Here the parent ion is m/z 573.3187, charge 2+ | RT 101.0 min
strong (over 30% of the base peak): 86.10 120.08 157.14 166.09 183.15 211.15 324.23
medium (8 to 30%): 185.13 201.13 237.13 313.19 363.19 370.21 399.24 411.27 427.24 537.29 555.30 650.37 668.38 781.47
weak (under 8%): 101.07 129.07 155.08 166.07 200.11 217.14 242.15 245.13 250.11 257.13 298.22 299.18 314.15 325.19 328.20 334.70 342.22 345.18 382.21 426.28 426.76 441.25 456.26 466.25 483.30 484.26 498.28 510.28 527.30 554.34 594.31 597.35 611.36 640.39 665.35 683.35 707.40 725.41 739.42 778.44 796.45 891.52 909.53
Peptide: AIIGAGAGGLAGAF
Match confidence: near certain
Theoretical neutral mass: 1144.6241 Da
Error: -1.1 ppm
Cleavages seen: 10 of 13
Residues the ladder does not order: A1-I2, G4-A5, A11-G12
Fragment assignments: y1 +F (166.09) | y2 +A (237.13) | b2 +AI (185.13) | b3 +I (298.22) | b5 +GA (426.28) | b6 +G (483.30) | b7 +A (554.34) | b8 +G (611.36) | b9 +G (668.38) | b10 +L (781.47) | b12 +AG (909.53) | b9-H2O (650.37) | b12-H2O (891.52) | a2 (157.14) | a9 (640.39) | int GA-CO (101.07) | int GA (129.07) | int AGA (200.11) | int IGA (242.15) | int GAGA (257.13) | int IGAG (299.18) | int LAGA (313.19) | imm. L/I (86.10) | imm. F (120.08)

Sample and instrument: The sample was sourced from Arabidopsis thaliana. Sample conditions: genotype: DCS2 overexpression (YFP tag); treatment: immunoprecipitation bait DCS2 (YFP tag). Proteolytic enzyme: trypsin. These are HCD spectra acquired on Orbitrap Fusion.